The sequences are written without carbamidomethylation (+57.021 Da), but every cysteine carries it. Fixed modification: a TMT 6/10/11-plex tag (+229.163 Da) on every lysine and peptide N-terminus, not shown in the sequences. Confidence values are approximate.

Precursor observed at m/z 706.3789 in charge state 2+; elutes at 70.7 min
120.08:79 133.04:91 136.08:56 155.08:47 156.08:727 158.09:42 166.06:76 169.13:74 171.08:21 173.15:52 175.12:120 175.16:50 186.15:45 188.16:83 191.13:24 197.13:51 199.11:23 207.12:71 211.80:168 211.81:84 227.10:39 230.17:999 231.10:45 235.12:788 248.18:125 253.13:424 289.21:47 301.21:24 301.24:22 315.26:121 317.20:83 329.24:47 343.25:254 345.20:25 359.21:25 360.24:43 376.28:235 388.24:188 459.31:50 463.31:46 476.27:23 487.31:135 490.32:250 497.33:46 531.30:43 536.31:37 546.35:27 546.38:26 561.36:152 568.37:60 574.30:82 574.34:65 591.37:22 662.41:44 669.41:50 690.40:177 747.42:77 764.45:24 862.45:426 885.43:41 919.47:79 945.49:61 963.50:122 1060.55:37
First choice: LFAEGDTPVPH
Probability correct: 0.90
Modified residues: only the fixed ones; Elemental formula: C62[13C]4H99N14[15N]O19; Intensity explained: 61%; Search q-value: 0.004; Organism: Mus musculus; Peptide ends: one end was not made by the enzyme; Order not fixed by the main ion series: none
Fragment assignments: F immonium = 120.08, y1 = 156.08, cleaved tag = 230.17, y2-H2O = 235.12, y2 = 253.13, a1 = 315.26, b1 = 343.25, b2 = 490.32, b3 = 561.36, a4 = 662.41, b4 = 690.40, b5 = 747.42, b6 = 862.45, b7-H2O = 945.49, b7 = 963.50, b8 = 1060.55

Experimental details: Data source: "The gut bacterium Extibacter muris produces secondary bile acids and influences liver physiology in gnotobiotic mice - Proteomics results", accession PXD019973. The sample was taken from Mus musculus. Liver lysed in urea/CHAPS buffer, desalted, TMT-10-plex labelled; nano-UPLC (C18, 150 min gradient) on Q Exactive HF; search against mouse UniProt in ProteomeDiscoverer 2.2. The sample: material: liver. Protein cleavage by trypsin. Spectrometer: Q Exactive HF.